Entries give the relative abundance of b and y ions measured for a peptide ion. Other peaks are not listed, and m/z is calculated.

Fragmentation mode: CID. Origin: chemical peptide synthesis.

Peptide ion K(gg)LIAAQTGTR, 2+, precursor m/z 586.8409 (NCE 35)
333.188 50 = y3
356.229 320 = b2
434.236 110 = y4
469.313 719 = b3
540.350 190 = b4
562.294 150 = y5
611.388 110 = b5
633.331 290 = y6
704.369 979 = y7
739.446 70 = b6
817.453 999 = y8
840.494 40 = b7
930.537 40 = y9
998.563 20 = b9

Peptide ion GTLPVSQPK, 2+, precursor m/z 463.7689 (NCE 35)
147.113 20 = y1
159.076 10 = b2
244.166 100 = y2
272.160 60 = b3
328.192 689 = y6++
372.224 60 = y3
384.734 400 = y7++
435.258 110 = y8++
459.256 20 = y4
555.314 30 = b6
558.325 40 = y5
655.377 999 = y6
683.372 60 = b7
768.461 40 = y7
780.425 50 = b8

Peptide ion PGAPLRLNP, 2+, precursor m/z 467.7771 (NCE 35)
155.081 160 = b2
226.119 270 = b3
230.114 40 = y2
296.682 70 = b6++
306.695 20 = y5++
323.171 10 = b4
343.198 160 = y3
353.224 100 = b7++
355.221 190 = y6++
390.740 140 = y7++
410.245 999 = b8++
436.255 130 = b5
592.357 70 = b6
612.383 40 = y5
705.441 80 = b7
709.436 659 = y6
780.473 120 = y7
819.484 310 = b8
837.494 100 = y8

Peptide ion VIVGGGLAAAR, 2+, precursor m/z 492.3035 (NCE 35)
175.119 190 = y1
213.160 40 = b2
246.156 160 = y2
251.161 20 = y5++
308.182 20 = y7++
312.228 20 = b3
317.193 280 = y3
336.693 30 = y8++
369.250 450 = b4
386.227 30 = y9++
388.230 220 = y4
426.271 340 = b5
442.769 50 = y10++
483.293 160 = b6
501.314 110 = y5
558.336 340 = y6
596.377 210 = b7
615.357 999 = y7
667.414 300 = b8
672.379 110 = y8
738.451 180 = b9
771.447 30 = y9
809.488 70 = b10

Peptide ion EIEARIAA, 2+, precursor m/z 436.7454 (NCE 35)
161.092 263 = y2
243.134 131 = b2
274.176 105 = y3
315.682 158 = y6++
372.177 53 = b3
392.222 999 = b7++
430.277 263 = y4
501.314 289 = y5
630.357 342 = y6
712.399 53 = b6
783.436 105 = b7

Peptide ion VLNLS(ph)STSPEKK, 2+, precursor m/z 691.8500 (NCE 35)
213.160 80 = b2
275.208 430 = y2
327.203 390 = b3
345.195 10 = y6++
388.711 20 = y7++
404.250 120 = y3
440.287 250 = b4
472.210 30 = y8++
501.303 699 = y4
528.752 240 = y9++
585.774 749 = y10++
588.335 360 = y5
607.285 230 = b5
618.797 30 = b11++
642.316 999 = y11++
776.415 400 = y7
882.397 40 = b8
943.413 270 = y8
979.450 10 = b9
1056.497 130 = y9
1108.492 230 = b10
1170.540 140 = y10
1236.587 110 = b11

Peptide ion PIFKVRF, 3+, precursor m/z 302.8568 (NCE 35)
166.086 55 = y1
211.144 296 = b2
243.657 111 = b4++
275.179 92 = y4++
293.192 74 = b5++
322.187 204 = y2
348.713 537 = y5++
358.213 74 = b3
371.242 55 = b6++
405.255 999 = y6++
421.256 314 = y3
486.307 37 = b4
549.351 130 = y4

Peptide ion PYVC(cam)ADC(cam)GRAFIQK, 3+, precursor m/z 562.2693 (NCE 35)
261.123 170 = b2
360.192 60 = b3
490.261 220 = y8++
520.222 20 = b4
535.324 20 = y4
540.224 20 = b9++
547.774 30 = y9++
575.742 10 = b10++
583.293 60 = y10++
606.361 10 = y5
649.276 40 = b11++
663.308 430 = y11++
706.286 120 = b6
712.842 999 = y12++
769.848 50 = b13++
794.374 310 = y13++
979.514 20 = y8
1150.477 10 = b10

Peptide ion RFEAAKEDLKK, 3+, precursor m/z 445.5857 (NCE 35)
147.113 110 = y1
194.650 10 = y3++
275.208 20 = y2
304.177 20 = b2
316.684 20 = y5++
352.198 10 = b6++
380.732 60 = y6++
388.292 220 = y3
416.719 110 = b7++
433.219 320 = b3
451.769 40 = y8++
474.233 480 = b8++
503.319 70 = y4
504.257 120 = b4
516.290 60 = y9++
530.775 140 = b9++
575.294 400 = b5
589.824 10 = y10++
594.822 999 = b10++
632.361 150 = y5
703.389 80 = b6
760.456 20 = y6
832.431 10 = b7
947.458 40 = b8
1060.542 50 = b9

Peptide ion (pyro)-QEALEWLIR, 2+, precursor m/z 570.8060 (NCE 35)
175.119 160 = y1
288.203 470 = y2
312.119 90 = b3
358.708 10 = y5++
401.287 919 = y3
415.250 20 = y6++
425.203 529 = b4
450.769 70 = y7++
515.290 30 = y8++
554.246 919 = b5
587.366 999 = y4
716.409 859 = y5
740.325 649 = b6
829.493 50 = y6
853.409 460 = b7
900.530 10 = y7
966.493 509 = b8